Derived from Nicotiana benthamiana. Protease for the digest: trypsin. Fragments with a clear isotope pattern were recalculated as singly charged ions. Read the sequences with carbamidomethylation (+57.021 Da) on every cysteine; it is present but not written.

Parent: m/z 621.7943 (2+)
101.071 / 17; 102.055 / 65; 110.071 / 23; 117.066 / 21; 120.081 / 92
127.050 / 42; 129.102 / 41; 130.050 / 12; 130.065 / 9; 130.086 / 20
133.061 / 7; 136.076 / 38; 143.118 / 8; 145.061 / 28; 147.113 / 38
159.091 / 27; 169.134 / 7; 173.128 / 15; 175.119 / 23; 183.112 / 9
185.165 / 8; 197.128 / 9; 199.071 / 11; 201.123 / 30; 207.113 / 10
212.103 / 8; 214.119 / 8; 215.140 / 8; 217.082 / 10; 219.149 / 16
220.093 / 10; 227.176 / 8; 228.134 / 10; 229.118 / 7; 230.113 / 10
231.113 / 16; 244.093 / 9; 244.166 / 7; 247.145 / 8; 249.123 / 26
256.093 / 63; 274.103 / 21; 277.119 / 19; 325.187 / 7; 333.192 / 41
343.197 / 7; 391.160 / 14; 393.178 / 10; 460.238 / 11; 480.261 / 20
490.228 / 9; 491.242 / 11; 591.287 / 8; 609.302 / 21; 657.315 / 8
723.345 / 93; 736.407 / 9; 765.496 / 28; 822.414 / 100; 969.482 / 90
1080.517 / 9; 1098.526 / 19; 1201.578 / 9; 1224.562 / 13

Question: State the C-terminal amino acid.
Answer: Lysine, i.e. K.

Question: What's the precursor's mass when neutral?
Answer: First m/z − 1.00728, then × 2: 1241.574 Da.

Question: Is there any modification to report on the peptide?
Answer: None.

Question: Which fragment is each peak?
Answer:
* 147.113 = y(1)
* 333.192 = y(2)
* 480.261 = y(3)
* 609.302 = y(4)
* 723.345 = y(5)
* 822.414 = y(6)
* 969.482 = y(7)
* 1098.526 = y(8)
* 145.061 = b(2)
* 274.103 = b(3)
* 129.102 = y(1)-H2O
* 130.086 = y(1)-NH3
* 591.287 = y(4)-H2O
* 1080.517 = y(8)-H2O
* 127.050 = b(2)-H2O
* 256.093 = b(3)-H2O
* 117.066 = a(2)
* 199.071 = internal-SE-H2O
* 214.119 = internal-VN
* 217.082 = internal-SE
* 219.149 = internal-FV-CO
* 244.093 = internal-NE
* 247.145 = internal-FV
* 249.123 = internal-EF-CO
* 277.119 = internal-EF
* 391.160 = internal-NEF
* 490.228 = internal-EFVN
* 102.055 = immonium E
* 120.081 = immonium F
* 159.091 = immonium W

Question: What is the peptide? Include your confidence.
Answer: GSEFVNEFWK
Estimated probability: 0.99
Lower-ranked matches: nothing close

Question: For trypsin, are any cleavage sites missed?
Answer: No missed sites.

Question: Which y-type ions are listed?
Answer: y1, y2, y3, y4, y5, y6, y7 and y8.